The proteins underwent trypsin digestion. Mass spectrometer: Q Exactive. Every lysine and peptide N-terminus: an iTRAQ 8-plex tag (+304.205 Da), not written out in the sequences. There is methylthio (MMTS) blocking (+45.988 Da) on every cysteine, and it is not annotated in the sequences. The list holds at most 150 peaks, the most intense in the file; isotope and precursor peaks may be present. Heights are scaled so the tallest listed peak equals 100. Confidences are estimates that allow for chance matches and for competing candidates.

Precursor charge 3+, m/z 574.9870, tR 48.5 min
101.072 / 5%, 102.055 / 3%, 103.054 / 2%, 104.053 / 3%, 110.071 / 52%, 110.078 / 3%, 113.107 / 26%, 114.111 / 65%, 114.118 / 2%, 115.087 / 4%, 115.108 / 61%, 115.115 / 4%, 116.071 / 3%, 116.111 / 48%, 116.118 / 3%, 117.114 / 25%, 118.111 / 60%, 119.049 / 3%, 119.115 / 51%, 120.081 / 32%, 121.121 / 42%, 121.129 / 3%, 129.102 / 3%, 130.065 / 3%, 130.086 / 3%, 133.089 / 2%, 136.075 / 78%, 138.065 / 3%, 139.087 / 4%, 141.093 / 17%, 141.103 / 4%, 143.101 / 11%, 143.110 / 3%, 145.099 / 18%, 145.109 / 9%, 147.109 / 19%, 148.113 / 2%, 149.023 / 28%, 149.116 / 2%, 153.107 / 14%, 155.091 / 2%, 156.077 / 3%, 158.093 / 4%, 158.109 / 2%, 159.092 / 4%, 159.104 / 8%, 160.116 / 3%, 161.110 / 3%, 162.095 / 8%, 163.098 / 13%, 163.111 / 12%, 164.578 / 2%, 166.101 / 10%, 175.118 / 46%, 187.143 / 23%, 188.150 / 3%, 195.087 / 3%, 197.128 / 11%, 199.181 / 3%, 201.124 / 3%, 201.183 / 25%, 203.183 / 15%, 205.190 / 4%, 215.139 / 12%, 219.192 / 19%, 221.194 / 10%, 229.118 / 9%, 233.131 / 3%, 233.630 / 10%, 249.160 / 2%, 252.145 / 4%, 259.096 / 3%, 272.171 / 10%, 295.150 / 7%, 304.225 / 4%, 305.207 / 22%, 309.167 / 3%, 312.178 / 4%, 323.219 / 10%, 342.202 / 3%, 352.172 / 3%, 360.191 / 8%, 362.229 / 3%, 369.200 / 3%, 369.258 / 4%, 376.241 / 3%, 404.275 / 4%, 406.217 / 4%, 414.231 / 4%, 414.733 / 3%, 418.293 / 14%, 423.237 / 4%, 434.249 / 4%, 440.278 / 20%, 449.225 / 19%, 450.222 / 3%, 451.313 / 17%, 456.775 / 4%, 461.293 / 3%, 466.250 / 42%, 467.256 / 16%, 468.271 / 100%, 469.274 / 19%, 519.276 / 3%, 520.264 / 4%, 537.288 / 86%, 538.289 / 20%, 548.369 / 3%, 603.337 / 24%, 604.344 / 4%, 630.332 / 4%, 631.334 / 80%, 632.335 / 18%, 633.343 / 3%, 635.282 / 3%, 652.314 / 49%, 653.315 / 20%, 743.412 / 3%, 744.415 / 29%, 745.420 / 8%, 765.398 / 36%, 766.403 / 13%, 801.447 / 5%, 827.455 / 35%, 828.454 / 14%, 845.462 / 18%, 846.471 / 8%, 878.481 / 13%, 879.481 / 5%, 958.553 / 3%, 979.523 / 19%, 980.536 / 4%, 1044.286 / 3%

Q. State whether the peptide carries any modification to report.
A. No, none.

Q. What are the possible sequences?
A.
* YYITIIDAPGHR [99%]

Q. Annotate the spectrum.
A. Imm-H (110.071), reporter (113.107), reporter (114.111), reporter (114.118), reporter (115.108), reporter (115.115), reporter (116.111), reporter (116.118), reporter (117.114), reporter (118.111), reporter (119.115), reporter (121.121), Imm-Y (136.075), y1-17 (158.093), y1 (175.118), int(IT-28) (187.143), int(GH) (195.087), int(IT-18) (197.128), int(ID-28) (201.124), int(IT) (215.139), int(ID) (229.118), y4^2+ (233.630), y2-17 (295.150), y2 (312.178), int(IID) (342.202), y3-17 (352.172), y3 (369.200), a1 (440.278), y4-17 (449.225), y4 (466.250), y4 isotope (467.256), b1 (468.271), b1 isotope (469.274), y5-17 (520.264), y5 (537.288), y5 isotope (538.289), a2 (603.337), a2 isotope (604.344), b2 (631.334), b2 isotope (632.335), b2 2nd isotope (633.343), y6-17 (635.282), y6 (652.314), y6 isotope (653.315), b3 (744.415), b3 isotope (745.420), y7 (765.398), y7 isotope (766.403), b4-18 (827.455), b4-18 isotope (828.454), b4 (845.462), b4 isotope (846.471), y8 (878.481), y8 isotope (879.481), b5 (958.553), y9 (979.523)